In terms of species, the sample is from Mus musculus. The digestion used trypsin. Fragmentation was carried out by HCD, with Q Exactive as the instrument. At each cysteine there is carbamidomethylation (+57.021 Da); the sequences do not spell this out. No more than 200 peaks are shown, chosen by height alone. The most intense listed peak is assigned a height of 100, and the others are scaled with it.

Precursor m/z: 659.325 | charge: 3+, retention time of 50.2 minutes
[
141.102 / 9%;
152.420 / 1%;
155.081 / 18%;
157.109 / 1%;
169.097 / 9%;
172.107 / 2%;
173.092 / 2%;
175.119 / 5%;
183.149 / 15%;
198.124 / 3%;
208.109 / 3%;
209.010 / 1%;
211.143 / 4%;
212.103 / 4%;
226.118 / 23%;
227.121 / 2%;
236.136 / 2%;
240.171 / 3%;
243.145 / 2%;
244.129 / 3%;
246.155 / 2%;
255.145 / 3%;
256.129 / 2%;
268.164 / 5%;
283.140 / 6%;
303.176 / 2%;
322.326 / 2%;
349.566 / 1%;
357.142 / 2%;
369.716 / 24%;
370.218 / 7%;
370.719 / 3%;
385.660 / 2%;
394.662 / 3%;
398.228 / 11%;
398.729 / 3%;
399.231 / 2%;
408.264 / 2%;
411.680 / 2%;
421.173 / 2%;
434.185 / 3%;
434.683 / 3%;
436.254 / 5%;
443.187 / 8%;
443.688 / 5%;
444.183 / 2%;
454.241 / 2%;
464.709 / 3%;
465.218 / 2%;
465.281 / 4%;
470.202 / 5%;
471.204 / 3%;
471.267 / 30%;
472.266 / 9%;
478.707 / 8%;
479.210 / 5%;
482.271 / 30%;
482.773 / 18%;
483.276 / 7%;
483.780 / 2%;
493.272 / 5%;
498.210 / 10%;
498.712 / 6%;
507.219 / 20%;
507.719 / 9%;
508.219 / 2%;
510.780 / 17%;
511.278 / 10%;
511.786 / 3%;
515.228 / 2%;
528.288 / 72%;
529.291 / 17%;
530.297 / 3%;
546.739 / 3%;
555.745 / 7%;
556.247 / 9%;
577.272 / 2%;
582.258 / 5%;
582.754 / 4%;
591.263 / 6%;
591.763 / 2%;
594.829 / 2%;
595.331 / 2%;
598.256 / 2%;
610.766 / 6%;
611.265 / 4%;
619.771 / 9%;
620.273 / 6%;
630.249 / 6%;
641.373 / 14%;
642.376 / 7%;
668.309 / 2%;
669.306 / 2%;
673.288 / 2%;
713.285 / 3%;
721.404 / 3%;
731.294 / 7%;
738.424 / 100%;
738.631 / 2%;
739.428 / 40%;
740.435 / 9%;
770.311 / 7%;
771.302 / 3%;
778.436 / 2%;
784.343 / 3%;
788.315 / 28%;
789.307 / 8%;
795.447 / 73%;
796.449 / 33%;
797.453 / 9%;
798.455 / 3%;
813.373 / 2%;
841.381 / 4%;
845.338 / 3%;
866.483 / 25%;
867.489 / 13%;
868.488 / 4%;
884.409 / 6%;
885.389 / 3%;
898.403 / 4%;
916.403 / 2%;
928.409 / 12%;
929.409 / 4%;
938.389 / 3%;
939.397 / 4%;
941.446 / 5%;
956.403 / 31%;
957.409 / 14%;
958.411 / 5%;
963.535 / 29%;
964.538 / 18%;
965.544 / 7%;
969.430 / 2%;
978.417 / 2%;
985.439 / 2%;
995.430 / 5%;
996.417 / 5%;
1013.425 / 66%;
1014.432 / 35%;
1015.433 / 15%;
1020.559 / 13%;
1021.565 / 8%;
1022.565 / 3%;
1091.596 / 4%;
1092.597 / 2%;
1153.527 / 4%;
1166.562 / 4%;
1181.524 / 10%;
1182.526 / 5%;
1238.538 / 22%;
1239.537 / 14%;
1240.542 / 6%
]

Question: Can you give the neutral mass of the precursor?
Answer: In daltons, 1974.953, from (m/z − 1.00728) × 3.

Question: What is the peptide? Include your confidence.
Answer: N(+0.98)GDRGETGPAGPAGPIGPAGAR
Confidence: 0.95

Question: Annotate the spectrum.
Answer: 738.424 = y8, 795.447 = y9, 528.288 = y6, 1013.425 = b11, 739.428 = y8 iso1, 1014.432 = b11 iso1, 796.449 = y9 iso1, 956.403 = b10, 482.271 = y11^2, 471.267 = y5, 963.535 = y11, 788.315 = b8, 866.483 = y10, 369.716 = y8^2, 226.118 = internal-GPA, 1238.538 = b14, 507.219 = b11^2, 155.081 = internal-GP, 964.538 = y11 iso1, 482.773 = y11^2 iso1, 510.780 = y12^2, 529.291 = y6 iso1, 1015.433 = b11 iso2, 183.149 = internal-PI-CO, 957.409 = b10 iso1, 641.373 = y7, 1239.537 = b14 iso1, 867.489 = y10 iso1, 1020.559 = y12, 928.409 = a10, 398.228 = y9^2, 511.278 = y12^2 iso1, 1181.524 = b13, 498.210 = b11-H2O^2, 141.102 = internal-PA-CO, 556.247 = b12^2 iso1, 740.435 = y8 iso2, 169.097 = internal-PA, 507.719 = b11^2 iso1, 619.771 = b14^2, 797.453 = y9 iso2, 1021.565 = y12 iso1, 443.187 = b9^2, 478.707 = b10^2, 483.276 = y11^2 iso2, 555.745 = b12^2, 770.311 = b8-H2O, 642.376 = y7 iso1, 731.294 = b7, 965.544 = y11 iso2, 370.218 = y8^2 iso1, 283.140 = internal-GPAG, 610.766 = b14-H2O^2, 1240.542 = b14 iso2, 630.249 = b6, 498.712 = b11-H2O^2 iso1, 591.263 = b13^2, 620.273 = b14^2 iso1, 479.210 = b10^2 iso1, 175.119 = y1, 958.411 = b10 iso2, 268.164 = internal-GPI, 436.254 = internal-PAGPI, 582.258 = b13-H2O^2, 1182.526 = b13 iso1, 443.688 = b9^2 iso1, 611.265 = b14-H2O^2 iso1, 868.488 = y10 iso2, 211.143 = internal-PI, 582.754 = b13-H2O^2 iso1, 1091.596 = y13, 929.409 = a10 iso1, 1153.527 = a13, 370.719 = y8^2 iso2, 530.297 = y6 iso2, 546.739 = b12-H2O^2, 713.285 = b7-H2O, 1022.565 = y12 iso2, 798.455 = y9 iso3, 938.389 = b10-H2O, 721.404 = y8-NH3, 394.662 = b8^2, 398.729 = y9^2 iso1, 434.185 = b9-H2O^2, 303.176 = y3, 236.136 = y5^2, 594.829 = y14^2, 246.155 = y2, 385.660 = b8-H2O^2, 591.763 = b13^2 iso1, 985.439 = a11, 399.231 = y9^2 iso2, 444.183 = b4, 1092.597 = y13 iso1, 483.780 = y11^2 iso3, 508.219 = b11^2 iso2, 454.241 = y5-NH3, 357.142 = b7-H2O^2, 595.331 = y14^2 iso1, 227.121 = internal-GPA iso1, 256.129 = internal-TGP, 157.109 = y1-H2O

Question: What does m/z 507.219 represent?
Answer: That peak, m/z 507.219, is b11^2: the first 11 residues (NGDRGETGPAG), charge 2+.

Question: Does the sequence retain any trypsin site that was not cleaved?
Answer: The sequence shows 1: after R4.

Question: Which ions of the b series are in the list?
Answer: b4, b6, b7, b8, b9, b10, b11, b12, b13 and b14.

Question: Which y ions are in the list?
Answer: y1, y2, y3, y5, y6, y7, y8, y9, y10, y11, y12, y13 and y14.